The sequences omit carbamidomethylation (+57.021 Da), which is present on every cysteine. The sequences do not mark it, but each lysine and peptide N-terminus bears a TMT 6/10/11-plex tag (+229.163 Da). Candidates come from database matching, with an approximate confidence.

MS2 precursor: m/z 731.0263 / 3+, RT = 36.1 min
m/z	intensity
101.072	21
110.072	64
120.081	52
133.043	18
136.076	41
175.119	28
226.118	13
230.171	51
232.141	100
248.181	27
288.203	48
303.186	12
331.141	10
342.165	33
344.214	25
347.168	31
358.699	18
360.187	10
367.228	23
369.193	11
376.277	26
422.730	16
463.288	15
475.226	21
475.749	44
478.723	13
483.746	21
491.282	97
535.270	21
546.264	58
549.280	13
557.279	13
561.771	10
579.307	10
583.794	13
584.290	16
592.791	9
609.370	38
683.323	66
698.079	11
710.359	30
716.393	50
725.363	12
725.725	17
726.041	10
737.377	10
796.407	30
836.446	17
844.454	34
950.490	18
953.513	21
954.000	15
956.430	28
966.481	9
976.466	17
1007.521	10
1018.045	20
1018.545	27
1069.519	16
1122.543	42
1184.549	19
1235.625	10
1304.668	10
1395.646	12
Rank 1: NFPQQYDLCIHAQN[+0.9840]GR (confidence 99%)
PTMs: deamidation on N14
Chemical formula: C92[13C]4H144N27[15N]O29S
Monoisotopic mass: 2190.0479 Da
Precursor mass error: +4.2 ppm
Intensity explained: 62%
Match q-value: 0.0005
Measured neutral mass: 2190.057 Da
Ion assignments: 101.072 immonium Q, 110.072 immonium H, 120.081 immonium F, 133.043 immonium C(cam), 136.076 immonium Y, 175.119 y1, 226.118 PQ internal, 230.171 whole tag, 232.141 y2, 342.165 y6^2, 344.214 b1, 347.168 y3, 463.288 a2, 475.226 y4, 478.723 y8^2, 491.282 b2, 535.270 y9^2, 546.264 y5, 683.323 y6, 716.393 b4, 796.407 y7, 844.454 b5, 956.430 y8, 1007.521 b6, 1069.519 y9, 1122.543 b7, 1184.549 y10, 1235.625 b8, 1395.646 b9

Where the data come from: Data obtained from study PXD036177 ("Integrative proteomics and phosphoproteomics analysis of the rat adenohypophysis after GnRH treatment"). Sample source (organism): Rattus norvegicus. Sample conditions: material: adenohypophysis; multiplexed conditions: negative control and GnRH (gonadorelin) treated. Proteins were proteolysed with trypsin. The mass spectrometer used was Q Exactive HF, with HCD as the fragmentation method.